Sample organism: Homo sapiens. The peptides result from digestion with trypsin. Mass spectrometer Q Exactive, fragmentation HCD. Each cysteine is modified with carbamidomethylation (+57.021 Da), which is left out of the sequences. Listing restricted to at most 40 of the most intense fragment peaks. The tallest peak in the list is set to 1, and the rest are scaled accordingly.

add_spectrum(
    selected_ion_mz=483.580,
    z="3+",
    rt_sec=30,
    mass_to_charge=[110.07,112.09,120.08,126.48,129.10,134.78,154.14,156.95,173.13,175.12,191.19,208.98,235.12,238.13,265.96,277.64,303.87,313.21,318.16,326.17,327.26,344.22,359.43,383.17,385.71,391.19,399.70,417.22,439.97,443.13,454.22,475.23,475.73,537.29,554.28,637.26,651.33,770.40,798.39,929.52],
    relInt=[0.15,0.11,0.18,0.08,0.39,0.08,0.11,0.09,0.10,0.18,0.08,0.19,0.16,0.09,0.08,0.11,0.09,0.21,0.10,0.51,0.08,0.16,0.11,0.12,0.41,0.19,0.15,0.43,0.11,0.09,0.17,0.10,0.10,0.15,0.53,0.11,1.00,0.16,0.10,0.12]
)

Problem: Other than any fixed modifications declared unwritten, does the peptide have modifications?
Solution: No, nothing to report.

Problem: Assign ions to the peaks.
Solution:
m/z 651.33: b5
m/z 554.28: y4
m/z 326.17: b5++
m/z 417.22: y3
m/z 391.19: b6-NH3++
m/z 120.08: F immonium
m/z 175.12: y1
m/z 770.40: a6
m/z 235.12: int. PH
m/z 399.70: b6++
m/z 110.07: H immonium
m/z 537.29: b4
m/z 277.64: y4++
m/z 112.09: R-NH3 immonium
m/z 798.39: b6

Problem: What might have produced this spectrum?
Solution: RKHDNFPHNQR
Certainty: confident

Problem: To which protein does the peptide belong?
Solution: Translin-associated protein X (TSNAX, Q99598), residues 13 to 23.

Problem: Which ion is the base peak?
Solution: The identity of the m/z 651.33 peak is b5: the first 5 residues (RKHDN), charge 1+.